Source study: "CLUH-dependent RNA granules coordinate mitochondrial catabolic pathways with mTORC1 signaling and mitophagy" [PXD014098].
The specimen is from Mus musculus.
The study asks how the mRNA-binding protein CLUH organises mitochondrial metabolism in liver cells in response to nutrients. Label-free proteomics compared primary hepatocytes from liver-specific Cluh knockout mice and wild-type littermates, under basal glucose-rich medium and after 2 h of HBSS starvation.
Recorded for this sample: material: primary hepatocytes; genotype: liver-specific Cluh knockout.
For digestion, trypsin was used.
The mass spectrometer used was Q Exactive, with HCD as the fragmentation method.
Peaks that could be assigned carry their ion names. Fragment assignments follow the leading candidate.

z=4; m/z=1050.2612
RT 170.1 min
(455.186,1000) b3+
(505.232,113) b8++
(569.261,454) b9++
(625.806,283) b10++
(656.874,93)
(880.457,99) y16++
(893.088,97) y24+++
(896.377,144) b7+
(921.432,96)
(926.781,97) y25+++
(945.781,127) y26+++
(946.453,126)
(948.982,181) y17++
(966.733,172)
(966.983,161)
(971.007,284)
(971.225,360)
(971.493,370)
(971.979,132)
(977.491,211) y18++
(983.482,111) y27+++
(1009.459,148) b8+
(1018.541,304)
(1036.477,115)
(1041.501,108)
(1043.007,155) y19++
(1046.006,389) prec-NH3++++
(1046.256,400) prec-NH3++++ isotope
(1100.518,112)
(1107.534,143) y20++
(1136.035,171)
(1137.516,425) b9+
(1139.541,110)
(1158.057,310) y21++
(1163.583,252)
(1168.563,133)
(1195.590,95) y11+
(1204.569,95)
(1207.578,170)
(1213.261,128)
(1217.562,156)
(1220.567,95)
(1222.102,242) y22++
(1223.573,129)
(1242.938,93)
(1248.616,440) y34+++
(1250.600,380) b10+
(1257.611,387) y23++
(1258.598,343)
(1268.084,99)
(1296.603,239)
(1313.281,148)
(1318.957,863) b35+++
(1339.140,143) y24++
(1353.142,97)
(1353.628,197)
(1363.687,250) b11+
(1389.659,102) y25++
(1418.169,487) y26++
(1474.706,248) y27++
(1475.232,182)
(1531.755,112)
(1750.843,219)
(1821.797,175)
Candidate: WMHPSQELQIIGTYAQTEMGHGTHLRGLETTATYDPK [almost certain]
PTMs: none; Precursor error: +2.6 ppm; Intensity explained: 60%; Backbone bonds with an ion: 18 of 36; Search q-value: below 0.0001; Organism: Mus musculus